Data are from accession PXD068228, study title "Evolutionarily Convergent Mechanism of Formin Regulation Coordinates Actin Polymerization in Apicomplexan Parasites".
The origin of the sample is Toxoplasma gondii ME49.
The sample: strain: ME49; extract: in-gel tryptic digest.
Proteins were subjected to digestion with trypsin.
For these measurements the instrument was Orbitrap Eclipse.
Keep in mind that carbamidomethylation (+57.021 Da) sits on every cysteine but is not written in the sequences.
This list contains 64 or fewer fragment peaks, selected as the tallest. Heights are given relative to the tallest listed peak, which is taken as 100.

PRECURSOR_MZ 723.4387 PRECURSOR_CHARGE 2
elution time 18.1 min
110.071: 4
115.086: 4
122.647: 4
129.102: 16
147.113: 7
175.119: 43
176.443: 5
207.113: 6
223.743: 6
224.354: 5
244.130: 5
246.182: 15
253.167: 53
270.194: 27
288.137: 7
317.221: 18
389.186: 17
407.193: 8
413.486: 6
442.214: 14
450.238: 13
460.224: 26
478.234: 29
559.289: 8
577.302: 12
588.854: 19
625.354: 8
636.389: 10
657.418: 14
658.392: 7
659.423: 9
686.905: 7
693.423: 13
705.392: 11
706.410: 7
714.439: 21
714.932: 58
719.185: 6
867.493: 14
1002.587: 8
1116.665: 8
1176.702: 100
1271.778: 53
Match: IRPVLHVNKVDR (90%)
Molecular formula: C64H112N22O16; Theoretical neutral mass: 1444.8627 Da; Mass error: +0.1 ppm; Share of listed intensity explained: 56%; Bond coverage: 3 of 11; From protein: Translation elongation factor 2 family protein, putative (TGME49_205470, S8F5K7); Organism: Toxoplasma gondii; Neutral mass: 1444.863 Da; Stretches of unproven order: I1-R2, P3-L5, H6-D11
Fragment ions:
175.119: y1
867.493: y7
1176.702: y10
588.854: y10²⁺
270.194: b2
1271.778: b11
636.389: b11²⁺
658.392: y11-NH3²⁺
253.167: b2-NH3
714.439: parent-H2O²⁺
714.932: parent-NH3²⁺
110.071: immonium H